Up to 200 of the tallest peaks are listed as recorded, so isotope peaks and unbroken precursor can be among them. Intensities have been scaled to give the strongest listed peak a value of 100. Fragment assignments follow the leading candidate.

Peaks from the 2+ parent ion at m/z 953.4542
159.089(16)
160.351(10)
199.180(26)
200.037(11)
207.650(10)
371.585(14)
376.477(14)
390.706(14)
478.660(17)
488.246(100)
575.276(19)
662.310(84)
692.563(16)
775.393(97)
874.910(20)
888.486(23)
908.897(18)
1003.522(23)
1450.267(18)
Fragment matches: 199.180 a2, 488.246 y4, 575.276 y5, 662.310 y6, 775.393 y7, 888.486 y8
Peptide: LLSSSDDDANILSSPTDR
Match confidence: 90%
Calculated mass: 1904.8963 Da | Mass error: -1.3 ppm | Share of listed intensity explained: 63% | Cleavages seen: 5 of 17 | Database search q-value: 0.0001 | Protein: Mediator of RNA polymerase II transcription subunit 24 (Med24, Q99K74) | Protein positions: 858-875 | Measured neutral mass: 1904.894 Da | Order taken from the database: L1-N10, P15-R18

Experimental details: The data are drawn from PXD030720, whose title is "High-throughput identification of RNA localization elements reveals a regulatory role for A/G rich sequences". The sample under study is from Mus musculus. Conditions of this sample: material: RNA pull-down eluate from differentiated neuronal cell lysate; extract: desthiobiotinylated RNA affinity purification. Digestion of the proteins employed trypsin. Acquisition was done on Q Exactive HF. The software merged each recognised isotope cluster into one peak at charge 1.